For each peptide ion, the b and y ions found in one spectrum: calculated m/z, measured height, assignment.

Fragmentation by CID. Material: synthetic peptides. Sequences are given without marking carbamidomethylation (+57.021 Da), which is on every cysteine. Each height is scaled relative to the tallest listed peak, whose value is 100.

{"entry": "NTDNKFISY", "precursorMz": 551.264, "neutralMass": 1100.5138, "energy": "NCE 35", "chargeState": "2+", "mz_array": [920.447, 886.430, 833.415, 771.404, 720.331, 657.361, 573.263, 529.266, 494.243, 460.727, 445.168, 443.719, 417.211, 382.197, 331.125, 269.113, 216.098, 182.081], "intensity_array": [42, 32, 100, 8, 10, 3, 4, 5, 6, 15, 3, 5, 2, 5, 1, 76, 10, 23], "ion": ["b8+", "y7+", "b7+", "y6+", "b6+", "y5+", "b5+", "y4+", "y8++", "b8++", "b4+", "y7++", "b7++", "y3+", "b3+", "y2+", "b2+", "y1+"]}

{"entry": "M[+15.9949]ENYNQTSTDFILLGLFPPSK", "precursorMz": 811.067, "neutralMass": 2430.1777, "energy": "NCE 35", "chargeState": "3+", "mz_array": [1573.684, 1460.600, 1447.820, 1347.516, 1231.745, 1200.447, 1142.578, 1085.420, 1084.677, 1078.057, 1021.036, 984.373, 971.592, 939.504, 897.341, 882.483, 858.508, 818.453, 796.293, 767.929, 745.424, 724.413, 688.403, 673.890, 668.234, 616.376, 575.319, 554.192, 542.842, 486.300, 429.758, 428.250, 391.128, 373.216, 344.705, 331.198, 288.163, 277.085], "intensity_array": [4, 8, 3, 9, 4, 8, 5, 11, 11, 7, 4, 9, 16, 4, 11, 4, 26, 3, 20, 16, 84, 18, 21, 5, 12, 5, 26, 8, 4, 5, 24, 100, 3, 5, 3, 7, 3, 3], "ion": ["b13+", "b12+", "y13+", "b11+", "y11+", "b10+", "y20++", "b9+", "y10+", "y19++", "y18++", "b8+", "y9+", "y17++", "b7+", "y16++", "y8+", "y15++", "b6+", "y14++", "y7+", "y13++", "y6+", "y12++", "b5+", "y11++", "y5+", "b4+", "y10++", "y9++", "y8++", "y4+", "b3+", "y7++", "y6++", "y3+", "y5++", "b2+"]}

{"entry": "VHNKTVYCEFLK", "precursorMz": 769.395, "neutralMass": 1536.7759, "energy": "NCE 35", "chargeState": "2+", "mz_array": [1438.715, 1391.678, 1301.656, 1278.594, 1187.613, 1131.525, 1059.518, 1002.483, 958.470, 859.402, 842.452, 719.861, 696.339, 679.389, 651.332, 639.800, 594.310, 580.320, 566.266, 536.308, 530.263, 501.745, 479.272, 407.265, 351.178, 340.198, 260.197, 237.135], "intensity_array": [2, 9, 100, 8, 42, 11, 98, 8, 42, 49, 25, 45, 40, 30, 42, 9, 9, 13, 9, 9, 6, 6, 21, 17, 23, 2, 4, 38], "ion": ["y11+", "b11+", "y10+", "b10+", "y9+", "b9+", "y8+", "b8+", "y7+", "y6+", "b7+", "y11++", "y5+", "b6+", "y10++", "b10++", "y9++", "b5+", "b9++", "y4+", "y8++", "b8++", "b4+", "y3+", "b3+", "b6++", "y2+", "b2+"]}

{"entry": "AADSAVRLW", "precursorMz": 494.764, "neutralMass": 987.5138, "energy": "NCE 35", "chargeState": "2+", "mz_array": [846.447, 784.431, 731.420, 671.347, 644.388, 573.351, 515.246, 474.282, 459.246, 423.727, 416.178, 392.719, 345.140, 318.181, 258.108, 205.097, 143.081], "intensity_array": [29, 42, 18, 26, 25, 100, 19, 48, 3, 14, 53, 3, 13, 23, 14, 23, 3], "ion": ["y7+", "b8+", "y6+", "b7+", "y5+", "y4+", "b6+", "y3+", "y8++", "y7++", "b5+", "b8++", "b4+", "y2+", "b3+", "y1+", "b2+"]}

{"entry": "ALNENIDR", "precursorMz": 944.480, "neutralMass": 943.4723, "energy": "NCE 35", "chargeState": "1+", "mz_array": [873.442, 770.368, 760.358, 655.341, 646.315, 542.257, 517.273, 428.214, 403.230, 299.171, 290.146], "intensity_array": [2, 12, 9, 28, 12, 20, 100, 12, 8, 4, 2], "ion": ["y7+", "b7+", "y6+", "b6+", "y5+", "b5+", "y4+", "b4+", "y3+", "b3+", "y2+"]}